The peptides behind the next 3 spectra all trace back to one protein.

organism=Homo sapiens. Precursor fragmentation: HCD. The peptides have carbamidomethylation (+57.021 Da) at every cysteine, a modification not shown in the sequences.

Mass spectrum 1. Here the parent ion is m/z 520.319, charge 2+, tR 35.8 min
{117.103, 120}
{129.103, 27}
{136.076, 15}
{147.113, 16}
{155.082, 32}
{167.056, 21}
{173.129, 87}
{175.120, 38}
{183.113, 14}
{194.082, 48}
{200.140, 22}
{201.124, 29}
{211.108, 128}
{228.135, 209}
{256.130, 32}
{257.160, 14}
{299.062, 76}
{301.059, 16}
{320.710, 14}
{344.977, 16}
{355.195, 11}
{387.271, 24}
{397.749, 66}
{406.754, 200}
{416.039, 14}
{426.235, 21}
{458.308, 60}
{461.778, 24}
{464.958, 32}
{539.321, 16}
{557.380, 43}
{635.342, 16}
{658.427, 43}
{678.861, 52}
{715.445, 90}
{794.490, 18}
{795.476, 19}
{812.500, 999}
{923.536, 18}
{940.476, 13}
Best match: VQPGTVALVR (confidence 0.99)
Annotation:
175.120: y1
387.271: y3
458.308: y4
557.380: y5
658.427: y6
715.445: y7
812.500: y8
406.754: y8^2
228.135: b2
257.160: y2-NH3
320.710: y6-H2O^2
794.490: y8-H2O
795.476: y8-NH3
397.749: y8-H2O^2
923.536: y9-NH3
461.778: y9-H2O^2
211.108: b2-NH3
200.140: a2
155.082: PG internal
173.129: TV-CO internal
183.113: TV-H2O internal
201.124: TV internal
256.130: PGT internal
355.195: PGTV internal
426.235: PGTVA internal
539.321: PGTVAL internal

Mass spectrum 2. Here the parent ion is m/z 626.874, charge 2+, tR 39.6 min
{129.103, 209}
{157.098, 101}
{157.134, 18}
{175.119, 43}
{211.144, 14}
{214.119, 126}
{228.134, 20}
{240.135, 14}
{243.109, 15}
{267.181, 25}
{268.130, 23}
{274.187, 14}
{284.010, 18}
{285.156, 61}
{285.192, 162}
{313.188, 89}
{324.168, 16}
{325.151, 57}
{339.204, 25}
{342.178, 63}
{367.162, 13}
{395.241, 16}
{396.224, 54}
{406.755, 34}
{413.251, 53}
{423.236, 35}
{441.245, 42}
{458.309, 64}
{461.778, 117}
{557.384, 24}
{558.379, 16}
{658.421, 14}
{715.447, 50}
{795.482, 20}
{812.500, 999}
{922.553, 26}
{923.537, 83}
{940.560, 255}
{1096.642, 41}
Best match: GVGVQPGTVALVR (confidence 0.99)
Annotation:
175.119: y1
274.187: y2
458.309: y4
658.421: y6
715.447: y7
812.500: y8
406.755: y8^2
940.560: y9
1096.642: y11
157.098: b2
214.119: b3
313.188: b4
441.245: b5
922.553: y9-H2O
923.537: y9-NH3
461.778: y9-H2O^2
423.236: b5-H2O
129.103: a2
285.192: a4
413.251: a5
228.134: VQ internal
285.156: GVQ internal

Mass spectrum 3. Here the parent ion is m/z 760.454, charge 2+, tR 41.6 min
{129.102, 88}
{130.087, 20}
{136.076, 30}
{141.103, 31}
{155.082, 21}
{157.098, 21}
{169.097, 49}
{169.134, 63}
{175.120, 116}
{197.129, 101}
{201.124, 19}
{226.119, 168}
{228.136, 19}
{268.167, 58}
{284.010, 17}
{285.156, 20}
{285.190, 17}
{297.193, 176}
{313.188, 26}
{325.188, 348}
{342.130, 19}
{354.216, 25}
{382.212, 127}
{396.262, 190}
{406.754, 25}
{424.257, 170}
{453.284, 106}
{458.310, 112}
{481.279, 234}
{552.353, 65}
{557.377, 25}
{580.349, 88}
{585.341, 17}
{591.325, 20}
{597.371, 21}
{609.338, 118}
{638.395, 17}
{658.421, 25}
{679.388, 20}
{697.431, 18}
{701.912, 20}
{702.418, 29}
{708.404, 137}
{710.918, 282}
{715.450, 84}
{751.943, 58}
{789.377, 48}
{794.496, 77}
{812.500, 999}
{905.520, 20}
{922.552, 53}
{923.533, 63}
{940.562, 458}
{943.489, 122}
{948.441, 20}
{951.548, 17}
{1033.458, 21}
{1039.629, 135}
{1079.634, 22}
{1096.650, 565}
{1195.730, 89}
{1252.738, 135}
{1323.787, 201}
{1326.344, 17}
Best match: VPAGVGVQPGTVALVR (confidence 0.99)
Annotation:
175.120: y1
458.310: y4
557.377: y5
658.421: y6
715.450: y7
812.500: y8
406.754: y8^2
940.562: y9
1039.629: y10
1096.650: y11
1195.730: y12
1252.738: y13
1323.787: y14
710.918: y15^2
197.129: b2
268.167: b3
325.188: b4
424.257: b5
481.279: b6
580.349: b7
708.404: b8
697.431: y7-H2O
794.496: y8-H2O
922.552: y9-H2O
923.533: y9-NH3
1079.634: y11-NH3
701.912: y15-H2O^2
169.134: a2
297.193: a4
396.262: a5
453.284: a6
552.353: a7
751.943: p-NH3^2
129.102: GV-CO internal
141.103: PA-CO internal
155.082: PG internal
157.098: GV internal
169.097: PA internal
201.124: TV internal
226.119: QP internal
228.136: VQ internal
285.156: GVQ internal
313.188: GVGV internal
382.212: GVQP internal
702.418: y15-H2O^2 isotope

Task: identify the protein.
GrpE protein homolog 2, mitochondrial (GRPEL2, Q8TAA5).

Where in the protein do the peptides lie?
VPAGVGVQPGTVALVR (184-199), GVGVQPGTVALVR (187-199), VQPGTVALVR (190-199).

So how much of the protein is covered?
The coverage comes to 16 of 225 residues, or 7%.